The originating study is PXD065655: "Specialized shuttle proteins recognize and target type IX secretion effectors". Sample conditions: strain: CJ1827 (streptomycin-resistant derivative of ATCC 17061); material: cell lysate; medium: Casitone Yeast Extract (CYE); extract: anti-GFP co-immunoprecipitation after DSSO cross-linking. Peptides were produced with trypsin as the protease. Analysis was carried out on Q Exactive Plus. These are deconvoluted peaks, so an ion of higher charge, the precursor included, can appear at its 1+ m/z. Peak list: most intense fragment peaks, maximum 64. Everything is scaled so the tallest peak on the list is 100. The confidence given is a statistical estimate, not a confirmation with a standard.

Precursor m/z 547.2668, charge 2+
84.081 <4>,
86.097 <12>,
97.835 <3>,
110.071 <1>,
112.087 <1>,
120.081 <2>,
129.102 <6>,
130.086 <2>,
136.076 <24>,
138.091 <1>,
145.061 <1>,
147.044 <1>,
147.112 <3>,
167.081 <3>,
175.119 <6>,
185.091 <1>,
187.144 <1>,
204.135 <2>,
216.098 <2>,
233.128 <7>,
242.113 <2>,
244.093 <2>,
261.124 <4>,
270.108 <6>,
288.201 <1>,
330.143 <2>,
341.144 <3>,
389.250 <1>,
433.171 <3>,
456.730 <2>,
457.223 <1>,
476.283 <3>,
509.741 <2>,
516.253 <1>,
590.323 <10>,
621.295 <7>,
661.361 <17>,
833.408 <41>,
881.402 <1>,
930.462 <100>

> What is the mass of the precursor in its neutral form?
The expression (m/z − 1.00728) × 2 evaluates to 1092.519 Da.

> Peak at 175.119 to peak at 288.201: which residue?
Gap: 113.082 | Match: leucine or isoleucine (L/I) | Residue mass: 113.084

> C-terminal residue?
Arginine, symbol R.

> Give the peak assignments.
175.12,y1
288.20,y2
389.25,y3
476.28,y4
590.32,y5
661.36,y6
833.41,y7
930.46,y8
261.12,b2
433.17,b3
456.73,y8-H2O 2+
457.22,y8-NH3 2+
233.13,a2
216.10,internal-D[Carbamidomethyl]A-CO
242.11,internal-PD[Carbamidomethyl]-CO
244.09,internal-D[Carbamidomethyl]A
270.11,internal-PD[Carbamidomethyl]
341.14,internal-PD[Carbamidomethyl]A
86.10,Imm-L/I
112.09,Imm-R-NH3
136.08,Imm-Y

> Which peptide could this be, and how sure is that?
YPD[Carbamidomethyl]ANSTLR (strong)

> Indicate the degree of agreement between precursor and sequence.
Using the theoretical m/z of 547.2673, one obtains an error of -0.9 ppm.